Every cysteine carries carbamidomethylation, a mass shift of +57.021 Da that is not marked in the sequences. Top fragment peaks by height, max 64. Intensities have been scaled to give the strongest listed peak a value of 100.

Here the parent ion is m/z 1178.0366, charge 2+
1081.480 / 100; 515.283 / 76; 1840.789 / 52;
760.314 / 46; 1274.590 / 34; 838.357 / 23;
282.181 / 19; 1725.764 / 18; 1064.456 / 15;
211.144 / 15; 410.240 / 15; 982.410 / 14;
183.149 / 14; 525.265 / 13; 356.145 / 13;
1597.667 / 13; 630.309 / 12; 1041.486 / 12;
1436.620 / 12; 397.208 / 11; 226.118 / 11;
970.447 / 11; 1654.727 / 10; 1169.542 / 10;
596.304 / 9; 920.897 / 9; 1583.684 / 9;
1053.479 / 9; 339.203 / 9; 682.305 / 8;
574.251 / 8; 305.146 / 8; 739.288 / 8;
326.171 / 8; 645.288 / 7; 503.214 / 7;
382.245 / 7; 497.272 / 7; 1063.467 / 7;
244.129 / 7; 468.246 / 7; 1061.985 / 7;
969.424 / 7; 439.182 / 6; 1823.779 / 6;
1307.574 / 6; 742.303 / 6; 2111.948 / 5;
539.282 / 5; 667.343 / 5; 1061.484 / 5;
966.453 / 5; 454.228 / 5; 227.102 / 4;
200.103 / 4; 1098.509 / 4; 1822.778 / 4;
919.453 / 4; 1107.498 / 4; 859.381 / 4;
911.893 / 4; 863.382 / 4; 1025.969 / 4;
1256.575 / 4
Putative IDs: {"DKPPEDGNEVPEEFAADPLAGAS": 0.99}
Mods: none
Elemental formula: C101H151N25O40
Calculated mass: 2354.0550 Da
Precursor mass error: +1.5 ppm
Intensity explained: 76%
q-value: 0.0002
Measured neutral mass: 2354.059 Da
Order not shown by the fragments: D1-K2, P3-D6, G7-E9, P11-E12, G21-S23
Identified fragments: 183.149 [int(PL-CO)]; 200.103 [int(AGA)]; 211.144 [int(PL)]; 226.118 [b2-H2O+]; 227.102 [b2-NH3+]; 244.129 [b2+]; 282.181 [int(PLA)]; 305.146 [y4+]; 326.171 [int(EVP)]; 339.203 [int(PLAG)]; 356.145 [int(PEE)]; 397.208 [int(ADPL)]; 410.240 [int(PLAGA)]; 439.182 [int(PPED)]; 497.272 [y6-H2O+]; 503.214 [int(PEEF)]; 515.283 [y6+]; 574.251 [int(PEEFA)]; 630.309 [y7+]; 645.288 [b12-H2O++]; 682.305 [b6+]; 863.382 [b16++]; 911.893 [b17-H2O++]; 919.453 [y10+]; 920.897 [b17++]; 969.424 [b18++]; 982.410 [b9+]; 1025.969 [b19++]; 1053.479 [a10+]; 1061.484 [b20++]; 1061.985 [b20++ isotope]; 1063.467 [b10-H2O+]; 1064.456 [b10-NH3+]; 1081.480 [b10+]; 1256.575 [y13-H2O+]; 1274.590 [y13+]; 1307.574 [b12+]; 1436.620 [b13+]; 1583.684 [b14+]; 1654.727 [b15+]; 1725.764 [b16+]; 1822.778 [b17-H2O+]; 1823.779 [b17-H2O+ isotope]; 1840.789 [b17+]; 2111.948 [y21+]

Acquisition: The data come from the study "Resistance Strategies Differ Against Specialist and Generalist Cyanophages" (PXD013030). Recorded for this sample: organism: Synechococcus; treatment: cyanophage infection. Proteins were digested with trypsin. Fragmentation by HCD; spectra measured on Q Exactive.